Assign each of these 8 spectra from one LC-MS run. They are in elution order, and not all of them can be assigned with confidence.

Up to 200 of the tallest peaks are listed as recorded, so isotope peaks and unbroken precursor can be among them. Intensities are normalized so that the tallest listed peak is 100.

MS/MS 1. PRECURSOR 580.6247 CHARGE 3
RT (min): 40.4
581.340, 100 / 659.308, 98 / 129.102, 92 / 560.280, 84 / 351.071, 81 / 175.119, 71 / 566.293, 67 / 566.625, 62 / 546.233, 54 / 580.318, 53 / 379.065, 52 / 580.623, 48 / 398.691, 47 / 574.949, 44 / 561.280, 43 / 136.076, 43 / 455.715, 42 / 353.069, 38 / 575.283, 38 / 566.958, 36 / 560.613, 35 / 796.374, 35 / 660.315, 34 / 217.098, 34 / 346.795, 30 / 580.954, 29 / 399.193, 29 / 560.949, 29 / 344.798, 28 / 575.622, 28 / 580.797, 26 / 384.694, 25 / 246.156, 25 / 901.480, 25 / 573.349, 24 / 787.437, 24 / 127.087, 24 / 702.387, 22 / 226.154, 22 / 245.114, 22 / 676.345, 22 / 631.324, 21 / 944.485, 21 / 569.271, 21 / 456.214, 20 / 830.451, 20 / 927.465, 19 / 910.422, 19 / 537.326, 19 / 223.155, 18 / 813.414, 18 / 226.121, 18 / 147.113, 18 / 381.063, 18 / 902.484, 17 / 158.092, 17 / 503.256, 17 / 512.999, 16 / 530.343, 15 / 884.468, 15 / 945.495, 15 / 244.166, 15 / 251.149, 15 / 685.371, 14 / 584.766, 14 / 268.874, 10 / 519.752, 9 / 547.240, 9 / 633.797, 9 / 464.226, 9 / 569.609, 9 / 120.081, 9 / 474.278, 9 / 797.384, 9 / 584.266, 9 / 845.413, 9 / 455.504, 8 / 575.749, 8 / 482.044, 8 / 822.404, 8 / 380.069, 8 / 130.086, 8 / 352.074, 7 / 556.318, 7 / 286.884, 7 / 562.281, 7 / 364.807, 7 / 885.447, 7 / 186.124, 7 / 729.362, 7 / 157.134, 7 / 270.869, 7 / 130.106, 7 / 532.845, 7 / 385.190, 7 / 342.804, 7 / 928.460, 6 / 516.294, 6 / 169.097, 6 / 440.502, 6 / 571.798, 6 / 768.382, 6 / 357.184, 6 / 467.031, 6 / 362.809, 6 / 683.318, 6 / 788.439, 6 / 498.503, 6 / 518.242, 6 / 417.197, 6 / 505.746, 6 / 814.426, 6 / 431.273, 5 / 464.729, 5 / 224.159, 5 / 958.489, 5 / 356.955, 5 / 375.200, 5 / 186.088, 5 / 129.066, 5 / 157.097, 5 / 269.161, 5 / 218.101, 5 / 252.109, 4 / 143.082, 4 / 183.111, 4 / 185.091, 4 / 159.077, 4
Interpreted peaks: 659.31 is b5, 175.12 is y1, 546.23 is b4, 580.62 is precursor+++, 398.69 is b6++, 574.95 is precursor-NH3+++, 455.72 is b7++, 575.28 is precursor-NH3+++ iso1, 796.37 is b6, 660.32 is b5 iso1, 580.95 is precursor+++ iso1, 399.19 is b6++ iso1, 575.62 is precursor-NH3+++ iso2, 573.35 is y4, 702.39 is y5, 631.32 is a5, 944.49 is y7, 456.21 is b7++ iso1, 830.45 is y6, 927.47 is y7-NH3, 910.42 is b7, 813.41 is y6-NH3, 158.09 is y1-NH3, 945.50 is y7 iso1, 685.37 is y5-NH3, 519.75 is b8++, 547.24 is b4 iso1, 633.80 is b10++, 474.28 is y3, 797.38 is b6 iso1, 584.27 is b9++, 575.75 is b9-NH3++, 556.32 is y4-NH3, 928.46 is y7-NH3 iso1, 768.38 is a6, 518.24 is a4, 417.20 is b3
ID: RMEELHNQEVQK[Carbamyl]R (confidence 90%)
Elemental formula: C70H118N26O24S | Calculated monoisotopic mass: 1738.8533 Da | Precursor error: -0.6 ppm | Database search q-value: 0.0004

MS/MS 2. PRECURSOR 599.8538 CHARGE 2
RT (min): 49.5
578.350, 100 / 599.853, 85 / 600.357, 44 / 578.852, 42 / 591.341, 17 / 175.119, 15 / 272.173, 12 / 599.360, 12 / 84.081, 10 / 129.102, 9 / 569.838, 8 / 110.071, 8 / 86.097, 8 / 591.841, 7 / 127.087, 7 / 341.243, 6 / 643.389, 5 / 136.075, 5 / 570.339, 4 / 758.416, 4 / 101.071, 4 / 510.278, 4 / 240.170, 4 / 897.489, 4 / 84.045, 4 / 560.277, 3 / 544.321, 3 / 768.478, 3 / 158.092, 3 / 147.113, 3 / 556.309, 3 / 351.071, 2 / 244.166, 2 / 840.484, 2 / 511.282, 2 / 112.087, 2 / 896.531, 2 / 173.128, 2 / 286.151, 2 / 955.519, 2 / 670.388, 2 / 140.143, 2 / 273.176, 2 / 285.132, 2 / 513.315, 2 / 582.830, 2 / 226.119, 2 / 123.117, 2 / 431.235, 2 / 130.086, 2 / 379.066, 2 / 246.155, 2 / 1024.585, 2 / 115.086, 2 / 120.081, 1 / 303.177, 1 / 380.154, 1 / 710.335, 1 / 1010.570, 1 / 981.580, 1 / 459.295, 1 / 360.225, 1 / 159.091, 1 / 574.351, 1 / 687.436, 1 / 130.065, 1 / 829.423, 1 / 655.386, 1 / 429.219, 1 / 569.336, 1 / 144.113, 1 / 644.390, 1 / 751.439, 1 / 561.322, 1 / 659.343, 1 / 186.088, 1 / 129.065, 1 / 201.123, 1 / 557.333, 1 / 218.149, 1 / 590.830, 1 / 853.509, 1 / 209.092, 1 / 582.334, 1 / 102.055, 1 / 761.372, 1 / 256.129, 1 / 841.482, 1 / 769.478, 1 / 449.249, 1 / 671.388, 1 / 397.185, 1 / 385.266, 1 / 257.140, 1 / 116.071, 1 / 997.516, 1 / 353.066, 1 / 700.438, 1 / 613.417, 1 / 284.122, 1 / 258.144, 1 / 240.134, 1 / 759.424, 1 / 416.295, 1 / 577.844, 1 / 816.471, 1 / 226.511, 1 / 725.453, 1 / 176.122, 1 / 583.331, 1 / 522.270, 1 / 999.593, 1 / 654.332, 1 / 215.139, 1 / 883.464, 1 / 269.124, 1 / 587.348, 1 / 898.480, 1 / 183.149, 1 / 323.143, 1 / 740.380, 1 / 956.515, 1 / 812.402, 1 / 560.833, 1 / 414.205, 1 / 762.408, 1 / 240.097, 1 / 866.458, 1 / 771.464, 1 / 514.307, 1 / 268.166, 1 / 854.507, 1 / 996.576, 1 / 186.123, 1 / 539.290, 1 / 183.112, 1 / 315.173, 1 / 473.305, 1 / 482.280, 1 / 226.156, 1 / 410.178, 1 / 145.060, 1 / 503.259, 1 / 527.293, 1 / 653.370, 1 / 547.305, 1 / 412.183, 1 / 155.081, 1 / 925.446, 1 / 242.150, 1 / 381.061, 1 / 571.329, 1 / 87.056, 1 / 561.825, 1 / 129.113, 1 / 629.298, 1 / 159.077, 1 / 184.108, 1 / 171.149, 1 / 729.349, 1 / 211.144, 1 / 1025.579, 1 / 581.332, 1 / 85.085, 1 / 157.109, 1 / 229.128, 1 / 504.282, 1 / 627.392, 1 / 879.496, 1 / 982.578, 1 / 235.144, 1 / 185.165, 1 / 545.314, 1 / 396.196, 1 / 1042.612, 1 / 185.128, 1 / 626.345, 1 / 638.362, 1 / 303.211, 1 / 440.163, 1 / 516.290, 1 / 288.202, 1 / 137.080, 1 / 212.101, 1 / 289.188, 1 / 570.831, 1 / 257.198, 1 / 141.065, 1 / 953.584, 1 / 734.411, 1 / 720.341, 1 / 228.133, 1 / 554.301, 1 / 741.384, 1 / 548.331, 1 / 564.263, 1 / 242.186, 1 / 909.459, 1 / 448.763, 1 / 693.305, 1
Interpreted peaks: 599.85 is precursor++, 600.36 is precursor++ iso1, 591.34 is precursor-NH3++, 175.12 is y1, 86.10 is imm L/I, 591.84 is precursor-NH3++ iso1, 643.39 is y5, 758.42 is y6, 101.07 is imm Q, 897.49 is y7-NH3, 84.05 is imm Q-NH3, 544.32 is y4, 768.48 is b6, 158.09 is y1-NH3, 112.09 is imm R-NH3, 896.53 is b7, 286.15 is y2-NH3, 431.24 is y3, 1024.59 is b8, 303.18 is y2, 1010.57 is y8-NH3, 655.39 is b5, 144.11 is a1, 644.39 is y5 iso1, 751.44 is b6-NH3, 769.48 is b6 iso1, 449.25 is y7-NH3++, 759.42 is y6 iso1, 176.12 is y1 iso1, 414.21 is y3-NH3, 514.31 is y8++, 268.17 is b2-NH3, 539.29 is b4-NH3, 527.29 is y4-NH3, 129.11 is imm R, 157.11 is y1-H2O, 504.28 is b8-NH3++, 627.39 is a5, 879.50 is b7-NH3, 638.36 is b5-NH3, 257.20 is a2, 448.76 is b7++
ID: K[Carbamyl]LRDVLQQR (confidence 85%)
Elemental formula: C50H91N19O15 | Calculated monoisotopic mass: 1197.6942 Da | Precursor error: -1.0 ppm

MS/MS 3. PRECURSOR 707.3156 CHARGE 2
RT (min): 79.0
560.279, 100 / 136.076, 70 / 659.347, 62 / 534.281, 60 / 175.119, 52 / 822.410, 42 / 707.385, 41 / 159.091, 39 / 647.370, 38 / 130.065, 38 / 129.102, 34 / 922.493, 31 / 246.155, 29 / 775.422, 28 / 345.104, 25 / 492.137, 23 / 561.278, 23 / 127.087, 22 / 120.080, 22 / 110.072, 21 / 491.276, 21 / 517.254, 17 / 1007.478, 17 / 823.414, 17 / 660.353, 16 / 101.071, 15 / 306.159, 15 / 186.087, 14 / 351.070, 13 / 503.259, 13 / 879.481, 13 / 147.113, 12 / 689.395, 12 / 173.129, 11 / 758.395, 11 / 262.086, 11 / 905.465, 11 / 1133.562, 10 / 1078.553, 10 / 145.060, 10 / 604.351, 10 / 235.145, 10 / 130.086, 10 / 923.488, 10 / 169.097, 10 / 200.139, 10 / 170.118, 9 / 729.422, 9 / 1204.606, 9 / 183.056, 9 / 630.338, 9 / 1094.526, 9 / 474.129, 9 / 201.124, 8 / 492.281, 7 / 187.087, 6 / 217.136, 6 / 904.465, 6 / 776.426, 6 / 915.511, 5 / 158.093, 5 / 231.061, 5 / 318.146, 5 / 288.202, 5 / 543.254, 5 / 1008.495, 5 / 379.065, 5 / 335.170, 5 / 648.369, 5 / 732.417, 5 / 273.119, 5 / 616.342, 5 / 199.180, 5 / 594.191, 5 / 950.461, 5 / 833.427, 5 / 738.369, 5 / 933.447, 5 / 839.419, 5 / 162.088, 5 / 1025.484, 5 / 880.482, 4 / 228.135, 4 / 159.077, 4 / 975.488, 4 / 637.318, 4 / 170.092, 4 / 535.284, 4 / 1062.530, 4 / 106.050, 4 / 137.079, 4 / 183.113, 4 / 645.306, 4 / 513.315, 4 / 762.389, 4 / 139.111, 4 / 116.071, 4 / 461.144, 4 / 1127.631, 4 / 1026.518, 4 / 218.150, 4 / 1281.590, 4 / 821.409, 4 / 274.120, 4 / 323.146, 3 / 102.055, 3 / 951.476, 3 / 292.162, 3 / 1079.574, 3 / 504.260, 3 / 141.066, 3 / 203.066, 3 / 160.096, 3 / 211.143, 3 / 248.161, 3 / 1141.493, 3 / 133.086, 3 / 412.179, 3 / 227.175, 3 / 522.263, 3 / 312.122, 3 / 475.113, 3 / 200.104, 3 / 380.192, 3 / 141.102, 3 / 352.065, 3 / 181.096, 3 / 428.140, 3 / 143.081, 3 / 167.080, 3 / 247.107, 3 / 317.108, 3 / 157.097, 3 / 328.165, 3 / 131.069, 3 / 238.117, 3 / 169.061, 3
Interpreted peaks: 534.28 is y4, 175.12 is y1, 647.37 is y5, 922.49 is y7, 775.42 is y6, 345.10 is b3, 492.14 is b4, 120.08 is imm F, 517.25 is y4-NH3, 101.07 is imm Q, 306.16 is y2, 758.40 is y6-NH3, 905.47 is y7-NH3, 923.49 is y7 iso1, 630.34 is y5-NH3, 474.13 is b4-H2O, 776.43 is y6 iso1, 158.09 is y1-NH3, 231.06 is b2, 648.37 is y5 iso1, 535.28 is y4 iso1, 203.07 is a2, 475.11 is b4-NH3, 428.14 is b4-CH4SO, 317.11 is a3
ID: DDNM[Oxidation]FQIGK[Carbamyl]MR (confidence 90%)
Elemental formula: C57H92N18O20S2 | Calculated monoisotopic mass: 1412.6177 Da | Precursor error: -0.7 ppm | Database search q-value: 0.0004

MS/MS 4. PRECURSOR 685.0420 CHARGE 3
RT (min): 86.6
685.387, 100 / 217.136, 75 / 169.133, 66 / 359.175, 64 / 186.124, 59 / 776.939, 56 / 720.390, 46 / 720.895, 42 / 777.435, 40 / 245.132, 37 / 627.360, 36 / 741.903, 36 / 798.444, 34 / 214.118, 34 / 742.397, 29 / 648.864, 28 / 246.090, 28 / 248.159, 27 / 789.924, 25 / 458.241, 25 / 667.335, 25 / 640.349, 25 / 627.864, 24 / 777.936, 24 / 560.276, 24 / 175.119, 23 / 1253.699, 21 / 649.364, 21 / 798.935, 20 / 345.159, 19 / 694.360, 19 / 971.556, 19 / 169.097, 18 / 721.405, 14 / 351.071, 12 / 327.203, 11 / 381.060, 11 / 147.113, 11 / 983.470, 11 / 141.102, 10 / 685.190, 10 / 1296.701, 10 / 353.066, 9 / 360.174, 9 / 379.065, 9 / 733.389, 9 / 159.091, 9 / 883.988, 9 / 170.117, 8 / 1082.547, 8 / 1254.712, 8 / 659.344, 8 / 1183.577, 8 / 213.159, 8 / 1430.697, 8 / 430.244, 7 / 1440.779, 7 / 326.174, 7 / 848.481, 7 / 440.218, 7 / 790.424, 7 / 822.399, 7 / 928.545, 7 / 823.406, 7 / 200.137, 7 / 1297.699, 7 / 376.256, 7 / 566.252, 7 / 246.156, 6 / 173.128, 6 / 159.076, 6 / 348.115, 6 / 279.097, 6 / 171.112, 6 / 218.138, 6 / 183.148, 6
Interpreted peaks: 217.14 is a2, 359.18 is b3, 245.13 is b2, 741.90 is y13++, 798.44 is y14++, 648.86 is y11++, 248.16 is y2, 789.92 is y14-NH3++, 458.24 is b4, 640.35 is y11-NH3++, 649.36 is y11++ iso1, 345.16 is int. MNV, 971.56 is y8, 327.20 is int. NVI, 147.11 is y1, 1296.70 is y11, 733.39 is y13-NH3++, 1082.55 is b10, 430.24 is a4, 790.42 is y14-NH3++ iso1, 1297.70 is y11 iso1, 218.14 is a2 iso1
ID: IMNVIGEPIDERGPIK[Carbamyl]TK (confidence 30%)

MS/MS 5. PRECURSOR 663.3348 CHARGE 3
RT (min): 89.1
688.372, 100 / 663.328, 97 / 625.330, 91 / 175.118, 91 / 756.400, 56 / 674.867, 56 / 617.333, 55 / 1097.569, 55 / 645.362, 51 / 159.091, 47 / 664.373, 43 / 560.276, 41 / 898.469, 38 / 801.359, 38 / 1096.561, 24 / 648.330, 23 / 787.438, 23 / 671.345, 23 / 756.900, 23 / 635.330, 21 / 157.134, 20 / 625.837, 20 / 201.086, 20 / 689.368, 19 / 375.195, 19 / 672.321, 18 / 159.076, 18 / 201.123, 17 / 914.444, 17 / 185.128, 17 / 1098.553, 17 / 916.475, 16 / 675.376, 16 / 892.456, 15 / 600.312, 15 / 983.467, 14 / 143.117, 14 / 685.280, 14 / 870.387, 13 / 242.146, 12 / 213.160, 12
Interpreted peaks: 688.37 is y6, 175.12 is y1, 617.33 is y5, 898.47 is y8-H2O, 801.36 is b7, 787.44 is y7, 671.35 is y6-NH3, 157.13 is a2, 201.09 is int. AE, 375.20 is y3, 672.32 is b6, 159.08 is int. SA, 201.12 is int. IS, 914.44 is b8, 185.13 is b2, 916.48 is y8, 600.31 is y5-NH3, 983.47 is b9-H2O
ID: LAETQEEISAEVAAK[Carbamyl]AER (confidence 90%)
Elemental formula: C82H138N24O33 | Calculated monoisotopic mass: 1986.9858 Da | Precursor error: -1.6 ppm | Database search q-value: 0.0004

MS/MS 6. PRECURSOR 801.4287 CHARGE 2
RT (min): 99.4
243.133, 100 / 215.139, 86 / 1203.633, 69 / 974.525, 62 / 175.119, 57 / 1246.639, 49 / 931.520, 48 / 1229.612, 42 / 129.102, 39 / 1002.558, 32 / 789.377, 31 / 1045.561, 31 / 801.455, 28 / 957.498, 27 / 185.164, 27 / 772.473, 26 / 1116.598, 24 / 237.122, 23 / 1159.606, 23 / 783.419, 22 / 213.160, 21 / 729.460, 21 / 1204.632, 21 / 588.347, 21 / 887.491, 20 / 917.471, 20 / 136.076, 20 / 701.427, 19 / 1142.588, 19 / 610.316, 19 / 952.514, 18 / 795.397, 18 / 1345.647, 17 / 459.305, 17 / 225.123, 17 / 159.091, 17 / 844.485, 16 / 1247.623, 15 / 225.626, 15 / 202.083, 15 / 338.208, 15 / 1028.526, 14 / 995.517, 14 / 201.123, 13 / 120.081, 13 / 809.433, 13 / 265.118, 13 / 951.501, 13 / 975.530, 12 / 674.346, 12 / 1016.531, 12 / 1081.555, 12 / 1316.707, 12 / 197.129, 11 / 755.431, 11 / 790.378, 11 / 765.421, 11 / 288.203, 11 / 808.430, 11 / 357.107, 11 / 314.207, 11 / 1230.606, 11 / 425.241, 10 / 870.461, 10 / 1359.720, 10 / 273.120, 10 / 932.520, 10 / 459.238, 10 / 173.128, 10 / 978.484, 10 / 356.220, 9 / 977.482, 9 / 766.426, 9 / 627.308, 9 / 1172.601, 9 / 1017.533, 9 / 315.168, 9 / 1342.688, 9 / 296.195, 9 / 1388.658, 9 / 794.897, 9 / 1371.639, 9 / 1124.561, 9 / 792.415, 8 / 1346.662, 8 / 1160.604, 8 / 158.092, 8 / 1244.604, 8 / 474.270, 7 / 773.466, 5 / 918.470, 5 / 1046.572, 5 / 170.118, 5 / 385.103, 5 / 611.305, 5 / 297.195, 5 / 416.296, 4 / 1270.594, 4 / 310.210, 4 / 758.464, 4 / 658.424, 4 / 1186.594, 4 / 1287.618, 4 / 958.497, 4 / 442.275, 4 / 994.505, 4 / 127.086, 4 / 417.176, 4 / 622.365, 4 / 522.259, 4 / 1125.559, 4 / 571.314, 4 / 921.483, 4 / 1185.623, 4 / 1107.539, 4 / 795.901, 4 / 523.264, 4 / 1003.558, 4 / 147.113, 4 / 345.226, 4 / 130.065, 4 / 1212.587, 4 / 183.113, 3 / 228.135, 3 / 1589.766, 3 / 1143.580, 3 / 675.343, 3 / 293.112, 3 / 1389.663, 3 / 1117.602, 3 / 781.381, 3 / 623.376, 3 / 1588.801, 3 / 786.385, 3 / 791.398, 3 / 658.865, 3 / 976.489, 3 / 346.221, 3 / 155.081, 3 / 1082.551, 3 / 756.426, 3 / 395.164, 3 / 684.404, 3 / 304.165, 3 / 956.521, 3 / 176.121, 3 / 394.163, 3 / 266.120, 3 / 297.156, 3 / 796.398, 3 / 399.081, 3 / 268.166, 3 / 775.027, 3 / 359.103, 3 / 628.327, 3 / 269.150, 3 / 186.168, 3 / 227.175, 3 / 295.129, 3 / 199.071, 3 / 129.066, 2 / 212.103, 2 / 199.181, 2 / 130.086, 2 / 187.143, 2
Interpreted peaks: 243.13 is b2, 215.14 is a2, 974.53 is y8, 175.12 is y1, 1246.64 is y11, 1229.61 is y11-NH3, 1045.56 is y9, 957.50 is y8-NH3, 772.47 is y6, 1159.61 is y10, 588.35 is y4, 887.49 is y7, 701.43 is y5, 1142.59 is y10-NH3, 610.32 is b6-H2O, 459.31 is y3, 225.12 is b2-H2O, 202.08 is int. SN, 338.21 is b3-H2O, 1028.53 is y9-NH3, 201.12 is int. IS, 975.53 is y8 iso1, 288.20 is y2, 314.21 is int. LIS, 1230.61 is y11-NH3 iso1, 425.24 is b4-H2O, 870.46 is y7-NH3, 1359.72 is y12, 273.12 is int. SNA, 173.13 is int. IS-CO, 356.22 is b3, 315.17 is int. ISN, 1342.69 is y12-NH3, 296.20 is int. LIS-H2O, 792.42 is precursor-H2O++, 1160.60 is y10 iso1, 158.09 is y1-NH3, 1046.57 is y9 iso1, 611.31 is b6-NH3, 958.50 is y8-NH3 iso1, 442.28 is y3-NH3, 571.31 is y4-NH3, 183.11 is int. IS-H2O, 684.40 is y5-NH3, 956.52 is y8-H2O, 176.12 is y1 iso1, 297.16 is int. ISN-H2O, 628.33 is b6, 227.18 is int. LI, 199.18 is int. LI-CO
ID: ELISNASDALEK[Carbamyl]LR (confidence 90%)
Elemental formula: C67H116N20O25 | Calculated monoisotopic mass: 1600.8420 Da | Precursor error: +0.5 ppm | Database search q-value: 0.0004

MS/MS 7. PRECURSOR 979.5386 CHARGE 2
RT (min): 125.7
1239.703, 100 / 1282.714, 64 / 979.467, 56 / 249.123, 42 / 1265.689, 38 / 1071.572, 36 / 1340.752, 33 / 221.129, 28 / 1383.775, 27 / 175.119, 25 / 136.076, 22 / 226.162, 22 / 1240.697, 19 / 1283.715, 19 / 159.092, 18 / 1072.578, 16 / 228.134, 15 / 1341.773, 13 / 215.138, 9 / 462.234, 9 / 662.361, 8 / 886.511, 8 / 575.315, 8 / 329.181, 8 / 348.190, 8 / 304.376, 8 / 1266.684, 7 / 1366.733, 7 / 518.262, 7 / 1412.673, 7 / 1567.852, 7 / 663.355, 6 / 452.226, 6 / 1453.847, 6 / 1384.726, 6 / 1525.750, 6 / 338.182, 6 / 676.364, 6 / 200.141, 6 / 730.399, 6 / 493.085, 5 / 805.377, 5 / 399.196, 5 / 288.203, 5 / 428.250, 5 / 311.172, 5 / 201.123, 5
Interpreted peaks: 1282.71 is y12, 249.12 is b2, 1265.69 is y12-NH3, 221.13 is a2, 1383.78 is y13, 175.12 is y1, 1283.72 is y12 iso1, 228.13 is int. NI, 215.14 is int. IT, 462.23 is b4, 886.51 is y8, 575.32 is b5, 329.18 is int. NIT, 348.19 is b3, 1266.68 is y12-NH3 iso1, 1366.73 is y13-NH3, 518.26 is y4, 676.36 is b6, 200.14 is int. NI-CO, 428.25 is int. VNIT, 311.17 is int. NIT-H2O
ID: TFVNITPAEVGVLVGK[Carbamyl]DR (confidence 35%)

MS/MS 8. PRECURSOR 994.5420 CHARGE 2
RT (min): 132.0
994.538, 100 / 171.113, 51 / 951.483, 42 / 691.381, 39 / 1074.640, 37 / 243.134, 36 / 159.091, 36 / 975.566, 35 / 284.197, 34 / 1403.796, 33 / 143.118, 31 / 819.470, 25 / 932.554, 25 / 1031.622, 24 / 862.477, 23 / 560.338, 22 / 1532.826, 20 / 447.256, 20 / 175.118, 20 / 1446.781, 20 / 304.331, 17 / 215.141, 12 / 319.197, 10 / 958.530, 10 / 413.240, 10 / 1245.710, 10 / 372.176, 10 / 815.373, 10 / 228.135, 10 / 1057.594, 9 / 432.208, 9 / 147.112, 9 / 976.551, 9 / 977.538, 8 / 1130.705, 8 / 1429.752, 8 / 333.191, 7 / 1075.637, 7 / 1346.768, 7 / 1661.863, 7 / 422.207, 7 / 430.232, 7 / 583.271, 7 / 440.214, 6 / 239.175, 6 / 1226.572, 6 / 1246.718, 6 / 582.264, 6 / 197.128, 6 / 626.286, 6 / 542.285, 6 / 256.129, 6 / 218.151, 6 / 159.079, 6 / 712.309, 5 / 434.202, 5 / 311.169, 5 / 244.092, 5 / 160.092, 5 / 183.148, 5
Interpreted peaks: -
ID: unidentified

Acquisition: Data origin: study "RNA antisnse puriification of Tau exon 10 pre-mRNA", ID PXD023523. This sample is of Homo sapiens origin. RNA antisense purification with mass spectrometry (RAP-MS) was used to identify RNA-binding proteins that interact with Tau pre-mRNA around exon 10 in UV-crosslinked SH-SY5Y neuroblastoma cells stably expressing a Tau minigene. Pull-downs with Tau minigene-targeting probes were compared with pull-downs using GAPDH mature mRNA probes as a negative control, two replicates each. The sample: strain: SH-SY5Y; material: cells; genotype: stably expressing Tau minigene; treatment: Tau minigene pre-mRNA probe pull-down; extract: RNA antisense purification after UV crosslinking. The protease used was trypsin. Recorded with HCD fragmentation (instrument: Q Exactive HF).